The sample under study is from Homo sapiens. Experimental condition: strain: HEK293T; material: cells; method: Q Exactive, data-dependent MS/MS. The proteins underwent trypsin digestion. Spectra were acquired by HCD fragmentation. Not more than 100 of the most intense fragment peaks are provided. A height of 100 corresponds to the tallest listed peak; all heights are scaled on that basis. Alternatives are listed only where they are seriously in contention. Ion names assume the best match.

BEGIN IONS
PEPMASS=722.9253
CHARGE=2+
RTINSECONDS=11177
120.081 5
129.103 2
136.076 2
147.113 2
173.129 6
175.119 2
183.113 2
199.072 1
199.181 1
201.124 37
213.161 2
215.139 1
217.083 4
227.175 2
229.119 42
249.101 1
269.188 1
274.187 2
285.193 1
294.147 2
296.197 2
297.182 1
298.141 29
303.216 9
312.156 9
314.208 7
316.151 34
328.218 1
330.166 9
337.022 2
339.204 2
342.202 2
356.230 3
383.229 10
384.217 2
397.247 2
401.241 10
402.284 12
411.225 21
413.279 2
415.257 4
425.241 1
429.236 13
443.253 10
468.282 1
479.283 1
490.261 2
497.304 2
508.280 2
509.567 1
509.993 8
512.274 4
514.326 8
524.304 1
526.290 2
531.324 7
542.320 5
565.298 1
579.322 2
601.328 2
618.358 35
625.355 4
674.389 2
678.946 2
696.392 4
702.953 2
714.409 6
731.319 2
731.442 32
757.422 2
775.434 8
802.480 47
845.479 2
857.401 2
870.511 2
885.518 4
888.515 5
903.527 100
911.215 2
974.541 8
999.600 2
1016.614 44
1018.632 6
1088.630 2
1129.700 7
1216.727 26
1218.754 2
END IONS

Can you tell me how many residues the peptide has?
Peptide length = 13 residues.

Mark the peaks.
- y1 +K, 147.113
- y2 +R, 303.216
- y3 +V, 402.284
- y4 +E, 531.324
- y5 +S, 618.358
- y6 +I, 731.442
- y7 +A, 802.480
- y8 +T, 903.527
- y9 +L, 1016.614
- y10 +L, 1129.700
- y11 +S, 1216.727
- b2 +VE, 229.119
- b3 +S, 316.151
- b4 +L, 429.236
- b5 +L, 542.320
- b7 +TA, 714.409
- y1-H2O, 129.103
- y5-NH3, 601.328
- y8-H2O, 885.518
- b3-H2O, 298.141
- b4-H2O, 411.225
- b5-H2O, 524.304
- b6-H2O, 625.355
- b7-H2O, 696.392
- a2, 201.124
- a4, 401.241
- a5, 514.326
- internal-ES-H2O, 199.072
- internal-LL-CO, 199.181
- internal-LT, 215.139
- internal-ES, 217.083
- internal-LL, 227.175
- internal-SLL-H2O, 296.197
- internal-ESL-H2O, 312.156
- internal-SLL, 314.208
- internal-ESL, 330.166
- internal-SLLT, 415.257
- internal-ESLL, 443.253

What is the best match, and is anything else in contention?
  VESLLTAISEVRK - near certain, 99%

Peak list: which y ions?
y1, y2, y3, y4, y5, y6, y7, y8, y9, y10 and y11.

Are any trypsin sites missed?
Cleavage was missed after R12, for a total of 1.

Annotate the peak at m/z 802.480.
The ion y7 gives the peak at m/z 802.480; it corresponds to the last 7 residues (AISEVRK), charge 1+.

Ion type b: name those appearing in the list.
b2, b3, b4, b5 and b7.